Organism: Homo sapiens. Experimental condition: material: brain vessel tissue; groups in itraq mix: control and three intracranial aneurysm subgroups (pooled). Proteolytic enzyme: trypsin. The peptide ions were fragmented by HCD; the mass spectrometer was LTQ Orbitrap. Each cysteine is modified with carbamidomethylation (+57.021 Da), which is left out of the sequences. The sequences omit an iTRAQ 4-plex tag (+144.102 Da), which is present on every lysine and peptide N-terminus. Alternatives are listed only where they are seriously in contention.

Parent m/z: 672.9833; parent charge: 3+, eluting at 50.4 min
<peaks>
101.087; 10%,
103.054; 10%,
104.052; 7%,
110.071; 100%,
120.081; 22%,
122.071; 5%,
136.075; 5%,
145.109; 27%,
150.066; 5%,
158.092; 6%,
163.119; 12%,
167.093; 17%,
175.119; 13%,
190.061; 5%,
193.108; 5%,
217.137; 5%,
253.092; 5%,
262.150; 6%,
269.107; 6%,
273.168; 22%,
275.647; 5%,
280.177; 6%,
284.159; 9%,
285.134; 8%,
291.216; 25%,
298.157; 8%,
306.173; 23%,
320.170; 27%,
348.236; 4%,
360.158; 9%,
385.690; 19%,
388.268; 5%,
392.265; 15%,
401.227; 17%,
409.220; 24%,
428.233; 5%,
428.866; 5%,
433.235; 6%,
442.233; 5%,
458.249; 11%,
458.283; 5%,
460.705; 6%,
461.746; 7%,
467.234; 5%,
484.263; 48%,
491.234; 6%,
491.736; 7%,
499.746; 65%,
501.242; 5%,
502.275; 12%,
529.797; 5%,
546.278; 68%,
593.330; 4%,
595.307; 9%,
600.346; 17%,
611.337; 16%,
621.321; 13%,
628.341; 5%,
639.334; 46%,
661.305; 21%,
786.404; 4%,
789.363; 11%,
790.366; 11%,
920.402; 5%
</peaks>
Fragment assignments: 104.052 M immonium; 110.071 H immonium; 120.081 F immonium; 145.109 tag ion; 158.092 y1-NH3; 175.119 y1; 253.092 internal DH; 262.150 y2; 269.107 internal HM; 273.168 b1; 285.134 internal HF; 320.170 b4(2+); 360.158 internal MLD; 385.690 b5(2+); 401.227 b2; 409.220 y3; 442.233 b6(2+); 460.705 y7(2+); 484.263 b3-H2O; 491.234 b7-NH3(2+); 499.746 b7(2+); 502.275 b3; 546.278 y4; 611.337 a4; 621.321 b4-H2O; 639.334 b4; 661.305 y5; 789.363 y6; 790.366 y6 isotope; 920.402 y7
Leading candidate: QQTHMLDVMQDHFSR
Match probability: 99%
Explained intensity: 70% | Backbone bonds with an ion: 14 of 14 | Precursor neutral mass: 2015.928 Da | Order not fixed by the main ion series: none